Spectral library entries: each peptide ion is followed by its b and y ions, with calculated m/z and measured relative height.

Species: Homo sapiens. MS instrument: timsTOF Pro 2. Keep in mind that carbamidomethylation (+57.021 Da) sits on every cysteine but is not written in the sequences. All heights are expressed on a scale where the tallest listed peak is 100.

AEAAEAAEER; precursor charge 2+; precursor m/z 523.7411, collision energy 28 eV
(272.124 55.86) b(3)
(304.162 19.82) y(2)
(433.204 29.74) y(3)
(504.241 44.14) y(4)
(575.278 100.00) y(5)
(775.358 69.38) y(7)
(846.395 63.09) y(8)
(872.363 9.91) b(9)

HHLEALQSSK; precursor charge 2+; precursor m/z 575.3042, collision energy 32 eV
(234.145 27.39) y(2)
(275.125 27.98) b(2)
(321.177 16.08) y(3)
(449.235 33.33) y(4)
(562.320 26.20) y(5)
(588.289 61.91) b(5)
(633.357 23.80) y(6)
(701.373 18.46) b(6)
(762.399 36.30) y(7)
(829.432 33.33) b(7)
(875.483 100.00) y(8)
(1003.496 11.90) b(9)
(1012.542 32.15) y(9)

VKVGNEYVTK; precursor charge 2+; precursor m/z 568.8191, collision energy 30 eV
(228.171 21.64) b(2)
(248.160 38.53) y(2)
(327.239 36.35) b(3)
(347.229 9.52) y(3)
(384.261 25.98) b(4)
(510.292 19.91) y(4)
(627.346 11.69) b(6)
(639.335 51.07) y(5)
(753.378 18.18) y(6)
(790.409 19.48) b(7)
(810.399 100.00) y(7)
(889.478 32.03) b(8)
(909.468 96.09) y(8)
(990.525 45.02) b(9)
(1037.563 15.15) y(9)

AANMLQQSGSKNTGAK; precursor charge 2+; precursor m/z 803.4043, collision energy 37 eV
(257.124 81.74) b(3)
(275.171 66.65) y(3)
(376.219 53.76) y(4)
(388.165 100.00) b(4)
(490.262 10.75) y(5)
(501.249 64.50) b(5)
(618.357 70.95) y(6)
(629.308 12.90) b(6)
(705.389 59.13) y(7)
(757.366 79.59) b(7)
(762.410 73.10) y(8)
(849.442 27.95) y(9)
(901.420 79.59) b(9)
(977.501 52.69) y(10)
(1105.560 32.25) y(11)
(1116.547 24.73) b(11)
(1218.644 44.09) y(12)
(1230.590 53.76) b(12)
(1349.684 46.24) y(13)
(1388.659 24.73) b(14)
(1459.696 35.47) b(15)
(1534.764 65.58) y(15)

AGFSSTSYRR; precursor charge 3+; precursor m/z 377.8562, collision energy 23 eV
(276.134 23.27) b(3)
(385.201 10.21) y(6)++
(428.717 85.30) y(7)++
(494.283 9.39) y(3)
(502.251 91.85) y(8)++
(530.762 100.00) y(9)++
(551.246 4.49) b(6)
(581.315 28.98) y(4)
(682.363 19.19) y(5)
(769.395 31.84) y(6)
(856.427 8.57) y(7)

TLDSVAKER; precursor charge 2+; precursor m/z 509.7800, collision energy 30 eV
(304.162 7.84) y(2)
(330.166 9.59) b(3)
(417.198 6.86) b(4)
(432.257 14.60) y(3)
(503.294 31.15) y(4)
(516.266 7.62) b(5)
(602.362 16.24) y(5)
(689.394 43.58) y(6)
(715.398 3.92) b(7)
(804.421 100.00) y(7)
(844.441 2.72) b(8)
(917.505 13.07) y(8)

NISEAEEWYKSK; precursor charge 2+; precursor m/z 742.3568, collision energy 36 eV
(228.134 85.89) b(2)
(315.166 32.93) b(3)
(362.240 62.35) y(3)
(444.209 34.11) b(4)
(515.246 89.40) b(5)
(525.303 87.06) y(4)
(644.289 100.00) b(6)
(711.382 79.98) y(5)
(773.331 65.87) b(7)
(840.425 57.67) y(6)
(959.411 55.27) b(8)
(969.468 78.81) y(7)
(1040.505 11.77) y(8)
(1122.474 11.77) b(9)
(1169.547 45.87) y(9)
(1256.579 75.29) y(10)

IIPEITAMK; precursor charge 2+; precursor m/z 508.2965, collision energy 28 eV
(227.175 14.06) b(2)
(278.153 6.11) y(2)
(349.190 11.93) y(3)
(450.238 11.51) y(4)
(563.322 19.18) y(5)
(692.365 18.75) y(6)
(738.440 6.68) b(7)
(789.417 100.00) y(7)
(869.480 1.42) b(8)
(902.502 4.12) y(8)

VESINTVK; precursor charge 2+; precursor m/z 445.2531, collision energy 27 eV
(246.181 21.66) y(2)
(347.229 23.23) y(3)
(461.272 40.55) y(4)
(543.277 28.74) b(5)
(574.356 32.28) y(5)
(661.388 98.44) y(6)
(743.393 19.29) b(7)
(790.430 100.00) y(7)

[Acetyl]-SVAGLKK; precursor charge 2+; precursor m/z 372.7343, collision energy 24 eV
(229.118 22.75) b(2)
(275.208 14.44) y(2)
(300.155 10.50) b(3)
(357.177 13.13) b(4)
(388.292 6.78) y(3)
(445.313 23.63) y(4)
(516.350 100.00) y(5)
(598.356 11.16) b(6)
(615.419 22.53) y(6)

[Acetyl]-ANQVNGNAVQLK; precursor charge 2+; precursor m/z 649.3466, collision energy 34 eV
(356.156 57.13) b(3)
(487.324 55.22) y(4)
(569.268 64.75) b(5)
(626.289 41.89) b(6)
(672.404 100.00) y(6)
(843.468 54.30) y(8)
(942.537 69.53) y(9)
(1038.496 39.04) b(10)
(1151.580 32.37) b(11)

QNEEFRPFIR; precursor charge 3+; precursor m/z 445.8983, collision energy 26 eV
(288.203 22.53) y(2)
(344.716 30.44) y(5)++
(418.250 62.45) y(6)++
(435.271 3.95) y(3)
(482.772 50.20) y(7)++
(532.324 35.18) y(4)
(547.293 34.79) y(8)++
(581.288 34.79) b(9)++
(604.315 100.00) y(9)++
(964.536 9.48) y(7)